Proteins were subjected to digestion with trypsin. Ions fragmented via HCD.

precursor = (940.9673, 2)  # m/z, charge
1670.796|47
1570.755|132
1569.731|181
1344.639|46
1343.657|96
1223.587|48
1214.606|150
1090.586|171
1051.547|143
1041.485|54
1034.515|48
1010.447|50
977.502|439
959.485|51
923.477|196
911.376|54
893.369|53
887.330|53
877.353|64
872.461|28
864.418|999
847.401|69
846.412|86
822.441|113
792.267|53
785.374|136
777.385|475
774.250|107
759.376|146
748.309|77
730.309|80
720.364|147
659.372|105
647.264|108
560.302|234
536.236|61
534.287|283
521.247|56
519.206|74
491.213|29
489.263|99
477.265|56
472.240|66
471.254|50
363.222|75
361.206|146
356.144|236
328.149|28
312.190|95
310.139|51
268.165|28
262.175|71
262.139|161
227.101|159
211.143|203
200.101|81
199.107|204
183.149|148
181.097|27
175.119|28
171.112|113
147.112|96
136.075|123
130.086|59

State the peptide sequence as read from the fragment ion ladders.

The uncharged mass of the precursor at m/z 940.9673 (2+) is 1879.920 Da.

The y series goes from the C-terminus, and its starting value is water plus a proton (19.018):
y1 147.112: +128.094 = K
y2 262.139: +115.027 = D
y3 361.206: +99.067 = V
y4 489.263: +128.057 = Q
y5 560.302: +71.039 = A
y6 659.372: +99.070 = V
y7 822.441: +163.069 = Y
y8 923.477: +101.036 = T
y9 1051.547: +128.070 = Q
y10 1214.606: +163.059 = Y
y11 1343.657: +129.051 = E
y(n) 1670.796: +327.139 = a gap, left open
Going from the last y ion to the whole peptide (MH+): 210.13 = possibly L/I + P

In the b series, reading runs from the N-terminus and begins at a proton (1.007):
b2 211.143: +210.136 = possibly L/I + P
b3 312.190: +101.047 = T

Joining the ladders at b 312.190 and y 1343.657: 226.09 = possibly E + P

Partial sequence: <210.136>T<226.09>EYQTYVAQVDK.

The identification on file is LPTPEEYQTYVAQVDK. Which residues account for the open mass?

LP weighs 210.137, for the gap of 210.136.
PE weighs 226.095, for the gap of 226.09.
Whole peptide: calculated 1879.920 Da, measured 1879.920.

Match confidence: near certain
Peak identities: y(1) 147.112, y(2) 262.139, y(3) 361.206, y(4) 489.263, y(5) 560.302, y(6) 659.372, y(7) 822.441, y(8) 923.477, y(9) 1051.547, y(10) 1214.606, y(11) 1343.657, y(13) 1569.731, y(13)^2 785.374, y(14) 1670.796, b(2) 211.143, b(3) 312.190, y(1)-17 130.086, y(4)-18 471.254, y(4)-17 472.240, y(9)-17 1034.515, b(9)-18 1041.485, a(2) 183.149, TPE-18 internal 310.139, TPE internal 328.149, PEE internal 356.144, PEEY internal 519.206, PEEYQ internal 647.264, PEEYQT internal 748.309, imm Y 136.075